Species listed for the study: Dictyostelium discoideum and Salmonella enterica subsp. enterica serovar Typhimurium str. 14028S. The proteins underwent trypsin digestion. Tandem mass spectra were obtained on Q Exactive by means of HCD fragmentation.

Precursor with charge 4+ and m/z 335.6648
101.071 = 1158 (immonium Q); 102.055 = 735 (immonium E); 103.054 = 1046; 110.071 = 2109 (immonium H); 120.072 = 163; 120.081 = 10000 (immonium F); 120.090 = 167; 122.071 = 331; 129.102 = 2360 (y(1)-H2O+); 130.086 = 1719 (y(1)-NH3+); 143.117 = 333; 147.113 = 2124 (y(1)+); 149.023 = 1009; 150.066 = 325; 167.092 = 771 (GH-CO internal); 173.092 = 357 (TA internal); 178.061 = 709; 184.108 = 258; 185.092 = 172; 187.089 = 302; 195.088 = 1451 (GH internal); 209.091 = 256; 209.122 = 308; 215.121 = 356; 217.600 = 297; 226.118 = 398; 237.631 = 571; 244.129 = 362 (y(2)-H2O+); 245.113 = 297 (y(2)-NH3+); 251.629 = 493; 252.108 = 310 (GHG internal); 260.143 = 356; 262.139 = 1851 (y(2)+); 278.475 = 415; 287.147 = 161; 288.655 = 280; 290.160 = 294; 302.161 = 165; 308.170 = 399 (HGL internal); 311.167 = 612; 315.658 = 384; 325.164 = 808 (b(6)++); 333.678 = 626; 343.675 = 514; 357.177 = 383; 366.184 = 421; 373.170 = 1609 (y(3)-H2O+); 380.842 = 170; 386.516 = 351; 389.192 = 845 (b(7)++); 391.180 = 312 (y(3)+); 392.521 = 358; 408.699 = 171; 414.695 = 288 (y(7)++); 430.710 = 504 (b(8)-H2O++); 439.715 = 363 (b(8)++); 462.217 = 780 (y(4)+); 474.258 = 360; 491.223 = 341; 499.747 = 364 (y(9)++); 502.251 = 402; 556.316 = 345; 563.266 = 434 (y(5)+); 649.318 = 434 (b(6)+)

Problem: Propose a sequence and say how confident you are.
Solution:
* FGHGLHQTAEDK (confident)

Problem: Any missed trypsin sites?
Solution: No, none.

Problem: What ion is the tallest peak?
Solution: m/z 120.081: immonium F, the immonium ion of phenylalanine.

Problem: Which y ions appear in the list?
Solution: y1, y2, y3, y4, y5, y7 and y9.